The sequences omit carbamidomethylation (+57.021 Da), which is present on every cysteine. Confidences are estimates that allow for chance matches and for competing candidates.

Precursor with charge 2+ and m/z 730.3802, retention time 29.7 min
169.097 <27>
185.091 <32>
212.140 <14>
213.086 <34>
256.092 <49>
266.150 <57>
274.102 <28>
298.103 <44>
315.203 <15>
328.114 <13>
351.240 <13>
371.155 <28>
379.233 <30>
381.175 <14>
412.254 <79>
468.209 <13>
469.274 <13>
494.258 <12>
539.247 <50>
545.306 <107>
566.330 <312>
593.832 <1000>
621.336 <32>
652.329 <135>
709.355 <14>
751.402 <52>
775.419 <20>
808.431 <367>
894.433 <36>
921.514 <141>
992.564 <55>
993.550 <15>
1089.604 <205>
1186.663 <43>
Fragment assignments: 593.832 = y13(2+) | 808.431 = y9 | 566.330 = y6 | 1089.604 = y12 | 921.514 = y10 | 652.329 = b7 | 545.306 = y12(2+) | 412.254 = y4 | 266.150 = internal PPA | 992.564 = y11 | 751.402 = y8 | 539.247 = b6 | 256.092 = b3-H2O | 1186.663 = y13 | 894.433 = b10 | 213.086 = internal DP | 185.091 = internal DP-CO | 379.233 = internal PPAI | 371.155 = b4 | 274.102 = b3 | 169.097 = internal PA | 315.203 = y3 | 709.355 = b8 | 381.175 = internal DPPA | 468.209 = b5 | 469.274 = y5
Sequence: ASDPPAIGGQPGPPAK (prob. 0.99)
Modified residues: none
Formula: C64H102N18O21
Error: -0.6 ppm
Matched intensity: 95%
Bond coverage: 10 of 15
Protein: Protein Daple (CCDC88C, Q9P219)
Location: 1703-1718
Order taken from the database: A1-D3, G9-Q10, P14-K16

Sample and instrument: Sample organism: Homo sapiens. Cleavage enzyme: trypsin. Fragmentation = HCD.